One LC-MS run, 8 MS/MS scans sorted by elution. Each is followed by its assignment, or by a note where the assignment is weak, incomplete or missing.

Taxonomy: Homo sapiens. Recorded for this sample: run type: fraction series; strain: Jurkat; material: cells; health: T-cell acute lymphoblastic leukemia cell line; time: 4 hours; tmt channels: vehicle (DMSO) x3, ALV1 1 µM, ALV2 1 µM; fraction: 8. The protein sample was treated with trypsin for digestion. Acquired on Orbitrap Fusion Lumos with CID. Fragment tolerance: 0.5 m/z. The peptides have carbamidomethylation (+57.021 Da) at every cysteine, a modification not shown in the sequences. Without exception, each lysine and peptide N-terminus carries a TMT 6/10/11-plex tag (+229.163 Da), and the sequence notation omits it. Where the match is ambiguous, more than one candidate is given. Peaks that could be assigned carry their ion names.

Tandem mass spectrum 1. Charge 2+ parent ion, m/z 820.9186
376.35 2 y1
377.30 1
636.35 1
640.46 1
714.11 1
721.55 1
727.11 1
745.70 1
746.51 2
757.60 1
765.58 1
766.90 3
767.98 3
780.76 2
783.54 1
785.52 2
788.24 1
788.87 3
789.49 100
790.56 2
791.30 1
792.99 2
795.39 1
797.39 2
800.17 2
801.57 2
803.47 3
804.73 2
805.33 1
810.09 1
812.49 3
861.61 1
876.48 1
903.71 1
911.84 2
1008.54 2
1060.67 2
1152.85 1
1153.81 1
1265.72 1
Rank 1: M(ox)QEIEEMEK
Confidence: 0.90
Competing matches: nothing close

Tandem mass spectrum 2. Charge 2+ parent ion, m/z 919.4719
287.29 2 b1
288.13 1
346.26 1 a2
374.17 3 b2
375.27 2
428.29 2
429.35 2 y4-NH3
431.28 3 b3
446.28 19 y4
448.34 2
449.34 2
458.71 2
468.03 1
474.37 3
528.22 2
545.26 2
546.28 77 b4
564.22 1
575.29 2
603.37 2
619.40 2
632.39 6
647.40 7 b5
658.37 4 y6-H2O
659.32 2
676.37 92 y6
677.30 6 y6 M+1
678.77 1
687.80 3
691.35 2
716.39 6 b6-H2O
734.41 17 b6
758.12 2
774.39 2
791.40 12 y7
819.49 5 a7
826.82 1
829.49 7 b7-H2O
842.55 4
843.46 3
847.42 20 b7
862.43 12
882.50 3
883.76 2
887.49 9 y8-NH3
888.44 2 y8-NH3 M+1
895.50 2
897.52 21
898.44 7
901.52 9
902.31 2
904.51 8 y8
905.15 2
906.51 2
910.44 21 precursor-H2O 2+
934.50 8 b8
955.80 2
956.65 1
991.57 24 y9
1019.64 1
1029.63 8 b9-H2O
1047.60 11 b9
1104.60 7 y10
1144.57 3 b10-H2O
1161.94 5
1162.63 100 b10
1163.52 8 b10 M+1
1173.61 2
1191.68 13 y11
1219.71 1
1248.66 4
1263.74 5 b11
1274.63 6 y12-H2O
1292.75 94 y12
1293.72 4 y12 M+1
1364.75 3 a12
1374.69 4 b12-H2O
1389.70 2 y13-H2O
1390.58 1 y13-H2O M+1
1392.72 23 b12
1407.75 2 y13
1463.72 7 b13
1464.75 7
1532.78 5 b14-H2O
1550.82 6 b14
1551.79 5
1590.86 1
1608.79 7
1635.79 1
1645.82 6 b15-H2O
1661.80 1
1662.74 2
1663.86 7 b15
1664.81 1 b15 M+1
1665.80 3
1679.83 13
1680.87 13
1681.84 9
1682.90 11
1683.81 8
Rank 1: GSGDTSISIDTEASIR
Confidence: 0.99
Competing matches: nothing close

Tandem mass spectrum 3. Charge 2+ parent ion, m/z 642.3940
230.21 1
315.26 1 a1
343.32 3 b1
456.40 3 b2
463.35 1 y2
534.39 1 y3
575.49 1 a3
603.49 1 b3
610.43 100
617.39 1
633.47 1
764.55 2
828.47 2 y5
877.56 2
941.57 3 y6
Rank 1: IIFM(ox)ASK
Confidence: 0.90
Competing matches: nothing close

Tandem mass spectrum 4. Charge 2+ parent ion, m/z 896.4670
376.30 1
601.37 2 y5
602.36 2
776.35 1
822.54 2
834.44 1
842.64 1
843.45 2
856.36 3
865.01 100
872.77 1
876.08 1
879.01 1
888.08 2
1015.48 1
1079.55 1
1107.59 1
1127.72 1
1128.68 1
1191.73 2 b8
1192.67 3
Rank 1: AM(ox)QNFLQLPEAER
Confidence: 0.60
Competing matches: nothing close

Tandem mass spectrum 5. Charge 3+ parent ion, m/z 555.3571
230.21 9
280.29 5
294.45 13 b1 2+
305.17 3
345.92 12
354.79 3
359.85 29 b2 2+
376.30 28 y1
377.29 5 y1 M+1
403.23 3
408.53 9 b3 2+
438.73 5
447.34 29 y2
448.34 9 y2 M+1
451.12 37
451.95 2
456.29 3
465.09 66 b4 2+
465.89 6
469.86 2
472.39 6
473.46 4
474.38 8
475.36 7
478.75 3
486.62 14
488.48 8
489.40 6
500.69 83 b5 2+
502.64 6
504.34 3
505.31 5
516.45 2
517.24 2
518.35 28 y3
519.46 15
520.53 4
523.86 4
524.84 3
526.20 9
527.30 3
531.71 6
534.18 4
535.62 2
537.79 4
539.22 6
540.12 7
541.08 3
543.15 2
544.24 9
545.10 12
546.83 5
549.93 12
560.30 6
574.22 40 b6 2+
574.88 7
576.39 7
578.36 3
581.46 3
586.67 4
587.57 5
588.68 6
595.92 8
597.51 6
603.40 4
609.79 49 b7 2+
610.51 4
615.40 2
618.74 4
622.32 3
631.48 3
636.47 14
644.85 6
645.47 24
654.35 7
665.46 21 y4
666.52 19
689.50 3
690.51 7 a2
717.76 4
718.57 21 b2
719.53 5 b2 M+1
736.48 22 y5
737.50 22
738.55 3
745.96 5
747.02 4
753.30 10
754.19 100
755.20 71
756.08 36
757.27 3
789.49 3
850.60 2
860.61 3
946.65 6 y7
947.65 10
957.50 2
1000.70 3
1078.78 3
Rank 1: KMPIAFAAK
Confidence: 0.99
Competing matches: nothing close

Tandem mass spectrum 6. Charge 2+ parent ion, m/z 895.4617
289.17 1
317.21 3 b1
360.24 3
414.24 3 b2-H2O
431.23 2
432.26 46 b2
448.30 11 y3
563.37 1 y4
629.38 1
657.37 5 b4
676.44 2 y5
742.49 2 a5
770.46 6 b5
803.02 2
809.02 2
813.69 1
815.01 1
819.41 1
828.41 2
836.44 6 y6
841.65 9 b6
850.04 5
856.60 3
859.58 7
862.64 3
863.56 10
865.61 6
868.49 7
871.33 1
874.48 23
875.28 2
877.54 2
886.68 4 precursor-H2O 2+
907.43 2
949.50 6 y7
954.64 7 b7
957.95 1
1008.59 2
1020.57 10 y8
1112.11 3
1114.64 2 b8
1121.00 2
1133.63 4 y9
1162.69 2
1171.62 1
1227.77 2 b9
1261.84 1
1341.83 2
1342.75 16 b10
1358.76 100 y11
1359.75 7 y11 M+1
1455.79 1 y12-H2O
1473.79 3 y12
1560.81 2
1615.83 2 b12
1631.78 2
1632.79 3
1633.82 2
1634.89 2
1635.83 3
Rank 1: SDPQIAICLDCLR
Confidence: 0.99
Competing matches: nothing close

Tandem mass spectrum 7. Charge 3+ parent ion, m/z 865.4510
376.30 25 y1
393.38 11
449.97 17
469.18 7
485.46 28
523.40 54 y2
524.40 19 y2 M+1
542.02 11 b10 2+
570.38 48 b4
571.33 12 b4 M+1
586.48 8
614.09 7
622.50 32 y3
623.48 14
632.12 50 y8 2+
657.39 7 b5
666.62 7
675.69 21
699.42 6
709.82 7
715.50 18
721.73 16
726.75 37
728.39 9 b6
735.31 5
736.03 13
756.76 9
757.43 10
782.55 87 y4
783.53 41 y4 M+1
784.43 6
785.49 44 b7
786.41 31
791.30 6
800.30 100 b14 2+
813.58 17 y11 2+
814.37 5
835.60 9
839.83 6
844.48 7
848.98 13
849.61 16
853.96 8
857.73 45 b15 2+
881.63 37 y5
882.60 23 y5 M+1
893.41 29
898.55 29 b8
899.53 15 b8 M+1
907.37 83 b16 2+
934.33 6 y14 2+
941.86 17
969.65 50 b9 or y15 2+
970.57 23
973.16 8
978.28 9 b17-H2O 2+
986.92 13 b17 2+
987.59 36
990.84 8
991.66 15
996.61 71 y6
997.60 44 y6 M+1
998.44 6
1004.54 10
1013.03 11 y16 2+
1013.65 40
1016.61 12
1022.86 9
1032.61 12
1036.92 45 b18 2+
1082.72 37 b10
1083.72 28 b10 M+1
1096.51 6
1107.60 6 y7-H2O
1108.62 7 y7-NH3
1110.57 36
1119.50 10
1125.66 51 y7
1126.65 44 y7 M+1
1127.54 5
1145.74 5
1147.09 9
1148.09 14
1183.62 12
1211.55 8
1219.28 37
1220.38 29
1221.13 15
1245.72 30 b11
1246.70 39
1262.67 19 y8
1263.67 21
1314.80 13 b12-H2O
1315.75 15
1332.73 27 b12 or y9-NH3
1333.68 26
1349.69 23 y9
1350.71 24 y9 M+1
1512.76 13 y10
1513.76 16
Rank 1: AGPDSAGIALYSHEDVCVFK
Confidence: 0.99
Competing matches: nothing close

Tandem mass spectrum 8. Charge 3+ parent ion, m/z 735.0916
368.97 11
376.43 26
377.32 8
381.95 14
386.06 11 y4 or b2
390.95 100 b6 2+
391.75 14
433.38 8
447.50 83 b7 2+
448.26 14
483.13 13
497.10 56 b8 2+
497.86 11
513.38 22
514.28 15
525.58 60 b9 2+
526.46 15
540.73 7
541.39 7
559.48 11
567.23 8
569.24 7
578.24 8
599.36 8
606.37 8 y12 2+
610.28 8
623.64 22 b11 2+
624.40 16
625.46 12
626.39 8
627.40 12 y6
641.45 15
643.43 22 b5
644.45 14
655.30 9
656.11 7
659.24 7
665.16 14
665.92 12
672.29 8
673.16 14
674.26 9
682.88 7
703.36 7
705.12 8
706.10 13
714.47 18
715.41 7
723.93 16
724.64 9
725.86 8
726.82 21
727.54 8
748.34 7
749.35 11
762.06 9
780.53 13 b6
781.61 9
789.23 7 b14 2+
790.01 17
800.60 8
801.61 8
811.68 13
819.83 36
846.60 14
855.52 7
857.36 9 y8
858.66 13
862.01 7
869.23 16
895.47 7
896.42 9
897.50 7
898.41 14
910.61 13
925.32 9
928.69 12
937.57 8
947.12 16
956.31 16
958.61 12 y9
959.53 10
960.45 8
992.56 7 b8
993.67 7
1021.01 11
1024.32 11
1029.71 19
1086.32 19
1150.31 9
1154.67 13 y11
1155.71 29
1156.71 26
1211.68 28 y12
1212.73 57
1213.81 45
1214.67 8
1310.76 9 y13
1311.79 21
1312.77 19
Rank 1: VGGVTHLVGPVTMVLQGGPR
Confidence: 0.99
Competing matches: nothing close